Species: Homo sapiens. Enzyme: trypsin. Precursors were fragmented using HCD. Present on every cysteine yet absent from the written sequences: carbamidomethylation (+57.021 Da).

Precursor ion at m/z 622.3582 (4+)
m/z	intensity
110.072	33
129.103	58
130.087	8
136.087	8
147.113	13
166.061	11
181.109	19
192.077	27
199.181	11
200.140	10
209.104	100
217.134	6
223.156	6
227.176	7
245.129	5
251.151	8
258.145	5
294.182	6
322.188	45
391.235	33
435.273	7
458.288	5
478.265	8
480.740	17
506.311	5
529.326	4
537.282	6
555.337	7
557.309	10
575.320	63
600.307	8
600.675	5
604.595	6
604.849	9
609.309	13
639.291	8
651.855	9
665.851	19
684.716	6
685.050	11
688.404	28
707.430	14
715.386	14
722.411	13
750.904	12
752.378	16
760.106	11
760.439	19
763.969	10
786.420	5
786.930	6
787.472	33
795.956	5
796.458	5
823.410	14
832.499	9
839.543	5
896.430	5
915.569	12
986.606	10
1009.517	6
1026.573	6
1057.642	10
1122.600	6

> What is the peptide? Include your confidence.
AHLLADMAHISGLVAAKVIPSPFK (0.99)

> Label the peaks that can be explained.
110.072 is immonium H, 129.103 is y(1)-H2O+, 130.087 is y(1)-NH3+, 147.113 is y(1)+, 181.109 is a(2)+, 199.181 is int LL-CO, 200.140 is int AK, 209.104 is b(2)+, 217.134 is int PF-CO, 223.156 is int HL-CO, 227.176 is int LL, 245.129 is int PF, 251.151 is int HL, 258.145 is int ISG, 294.182 is y(2)+, 322.188 is b(3)+, 391.235 is y(3)+, 435.273 is b(4)+, 458.288 is y(8)++, 478.265 is y(4)+, 480.740 is b(9)++, 506.311 is b(5)+, 529.326 is y(10)++, 537.282 is b(10)++, 555.337 is y(16)+++, 557.309 is y(5)-H2O+, 575.320 is y(5)+, 600.307 is b(12)-H2O++, 604.595 is y(23)++++, 604.849 is y(23)++++ 13C, 609.309 is b(12)++, 665.851 is b(13)++, 684.716 is y(20)+++, 685.050 is y(20)+++ 13C, 688.404 is y(6)+, 707.430 is y(14)++, 715.386 is b(14)++, 722.411 is y(21)+++, 750.904 is b(15)++, 752.378 is b(7)+, 760.106 is y(22)+++, 760.439 is y(22)+++ 13C, 763.969 is y(15)++, 786.420 is b(16)++, 787.472 is y(7)+, 823.410 is b(8)+, 832.499 is y(16)++, 915.569 is y(8)+, 986.606 is y(9)+, 1026.573 is y(20)++, 1057.642 is y(10)+